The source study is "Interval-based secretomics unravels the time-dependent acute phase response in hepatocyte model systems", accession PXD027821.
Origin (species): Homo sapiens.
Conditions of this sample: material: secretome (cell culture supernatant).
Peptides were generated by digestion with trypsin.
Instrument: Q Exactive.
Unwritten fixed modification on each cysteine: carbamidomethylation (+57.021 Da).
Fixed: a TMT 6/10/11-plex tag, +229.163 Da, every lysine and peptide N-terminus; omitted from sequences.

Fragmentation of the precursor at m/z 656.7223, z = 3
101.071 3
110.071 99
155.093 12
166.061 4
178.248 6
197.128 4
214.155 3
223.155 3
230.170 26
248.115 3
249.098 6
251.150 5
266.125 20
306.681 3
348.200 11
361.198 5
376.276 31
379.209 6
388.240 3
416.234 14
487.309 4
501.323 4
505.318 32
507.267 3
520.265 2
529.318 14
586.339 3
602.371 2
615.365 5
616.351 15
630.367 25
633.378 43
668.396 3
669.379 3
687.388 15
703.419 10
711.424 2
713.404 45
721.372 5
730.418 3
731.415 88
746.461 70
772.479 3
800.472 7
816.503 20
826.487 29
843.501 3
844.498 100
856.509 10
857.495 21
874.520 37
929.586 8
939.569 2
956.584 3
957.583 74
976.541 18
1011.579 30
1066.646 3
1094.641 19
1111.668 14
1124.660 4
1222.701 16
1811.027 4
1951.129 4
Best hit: GELTTLIHQLQEK - 0.99
Formula: C82[13C]8H152N20[15N]2O26; Theoretical neutral mass: 1967.1457 Da; Error: -0.3 ppm; Intensity explained: 87%; Protein: Kinectin (KTN1, Q86UP2); Precursor neutral mass: 1967.145 Da
Assigned peaks:
- y1, 376.276
- y2, 505.318
- y3, 633.378
- y4, 746.461
- y5, 874.520
- y6, 1011.579
- y7, 1124.660
- b2, 416.234
- b3, 529.318
- b4, 630.367
- b5, 731.415
- b6, 844.498
- b7, 957.583
- b8, 1094.641
- b9, 1222.701
- b10^2+, 668.396
- y2-H2O, 487.309
- y3-H2O, 615.365
- y3-NH3, 616.351
- y5-H2O, 856.509
- y5-NH3, 857.495
- y10-H2O^2+, 711.424
- b5-H2O, 713.404
- b6-H2O, 826.487
- b7-H2O, 939.569
- a2, 388.240
- a3, 501.323
- a4, 602.371
- a5, 703.419
- a6, 816.503
- a7, 929.586
- a8, 1066.646
- IH-CO internal, 223.155
- IH internal, 251.150
- HQ internal, 266.125
- IHQ internal, 379.209
- HQLQ internal, 507.267
- imm. Q, 101.071
- imm. H, 110.071
- tag ion, 230.170